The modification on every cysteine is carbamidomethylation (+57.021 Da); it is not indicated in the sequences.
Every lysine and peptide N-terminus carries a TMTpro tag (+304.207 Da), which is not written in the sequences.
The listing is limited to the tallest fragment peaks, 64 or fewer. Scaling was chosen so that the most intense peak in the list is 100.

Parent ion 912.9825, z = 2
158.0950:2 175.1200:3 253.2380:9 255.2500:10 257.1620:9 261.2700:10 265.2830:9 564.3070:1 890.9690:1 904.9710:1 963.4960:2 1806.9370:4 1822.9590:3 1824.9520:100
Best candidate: CVINATGPFTDAVR [60%] / anything else [40%]
Fragment assignments: 158.10 is y1-NH3 | 175.12 is y1 | 257.16 is y2-NH3 | 564.31 is b2 | 963.50 is y9 | 1824.95 is precursor

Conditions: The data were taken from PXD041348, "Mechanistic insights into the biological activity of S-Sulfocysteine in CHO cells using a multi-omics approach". Species of origin: Cricetulus griseus. Conditions of this sample: run type: fraction series; strain: CHO-K1 GS; material: cells; extract: tryptic peptides, high pH reversed-phase fraction; fraction: fraction 3. Proteolysis was carried out with trypsin. Spectra were acquired on timsTOF Pro.